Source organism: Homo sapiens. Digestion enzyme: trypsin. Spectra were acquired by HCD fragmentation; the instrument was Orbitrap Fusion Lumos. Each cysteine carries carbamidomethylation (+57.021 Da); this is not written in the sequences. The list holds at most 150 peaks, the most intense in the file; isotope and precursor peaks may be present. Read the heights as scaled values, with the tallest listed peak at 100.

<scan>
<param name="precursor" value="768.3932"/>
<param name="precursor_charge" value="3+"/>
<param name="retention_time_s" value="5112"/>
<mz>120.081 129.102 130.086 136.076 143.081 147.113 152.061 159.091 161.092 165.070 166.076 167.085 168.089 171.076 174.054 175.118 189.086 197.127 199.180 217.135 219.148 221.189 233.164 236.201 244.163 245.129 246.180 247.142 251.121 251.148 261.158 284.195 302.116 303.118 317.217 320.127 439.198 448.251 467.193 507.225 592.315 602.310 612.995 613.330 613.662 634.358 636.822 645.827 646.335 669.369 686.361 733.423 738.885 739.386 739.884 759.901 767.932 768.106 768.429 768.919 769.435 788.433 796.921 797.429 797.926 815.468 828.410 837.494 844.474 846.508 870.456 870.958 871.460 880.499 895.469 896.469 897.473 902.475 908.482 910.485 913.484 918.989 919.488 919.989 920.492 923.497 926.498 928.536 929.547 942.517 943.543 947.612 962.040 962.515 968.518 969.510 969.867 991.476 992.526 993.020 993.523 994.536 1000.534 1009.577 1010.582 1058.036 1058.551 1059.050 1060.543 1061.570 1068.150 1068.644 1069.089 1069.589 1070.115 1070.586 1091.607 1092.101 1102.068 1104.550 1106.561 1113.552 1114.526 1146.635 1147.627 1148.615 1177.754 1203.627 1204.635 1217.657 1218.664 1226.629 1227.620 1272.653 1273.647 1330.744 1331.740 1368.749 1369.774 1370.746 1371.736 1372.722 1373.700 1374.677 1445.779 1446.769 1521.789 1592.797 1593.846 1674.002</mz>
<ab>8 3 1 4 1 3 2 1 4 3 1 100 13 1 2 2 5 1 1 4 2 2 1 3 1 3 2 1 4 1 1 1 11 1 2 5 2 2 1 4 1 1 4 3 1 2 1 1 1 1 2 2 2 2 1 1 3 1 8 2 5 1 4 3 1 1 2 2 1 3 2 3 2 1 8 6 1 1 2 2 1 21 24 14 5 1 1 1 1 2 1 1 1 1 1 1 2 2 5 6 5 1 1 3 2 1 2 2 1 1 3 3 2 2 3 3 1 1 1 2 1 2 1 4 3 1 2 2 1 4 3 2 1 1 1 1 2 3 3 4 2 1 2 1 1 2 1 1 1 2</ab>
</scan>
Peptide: TSMFPFFDIAHYLVSVMAVK [0.99]
Modified residues: none
Calculated mass: 2302.1530 Da
Bond coverage: 17 of 19
Protein: Trimeric intracellular cation channel type B (TMEM38B, Q9NVV0)
Assigned peaks: 147.113 is y1, 246.180 is y2, 317.217 is y3, 448.251 is y4, 634.358 is y6, 733.423 is y7, 846.508 is y8, 1009.577 is y9, 1146.635 is y10, 1217.657 is y11, 1330.744 is y12, 1445.779 is y13, 796.921 is y14 2+, 870.456 is y15 2+, 918.989 is y16 2+, 992.526 is y17 2+, 1058.036 is y18 2+, 189.086 is b2, 320.127 is b3, 467.193 is b4, 129.102 is y1-H2O, 130.086 is y1-NH3, 910.485 is y16-NH3 2+, 171.076 is b2-H2O, 302.116 is b3-H2O, 161.092 is a2, 439.198 is a4, 507.225 is int. PFFD, 120.081 is Imm-F, 136.076 is Imm-Y, 303.118 is b3-H2O iso1, 797.429 is y14 2+ iso1, 797.926 is y14 2+ iso2, 870.958 is y15 2+ iso1, 871.460 is y15 2+ iso2, 919.488 is y16 2+ iso1, 919.989 is y16 2+ iso2, 920.492 is y16 2+ iso3, 993.020 is y17 2+ iso1, 993.523 is y17 2+ iso2, 1010.582 is y9 iso1, 1218.664 is y11 iso1, 1331.740 is y12 iso1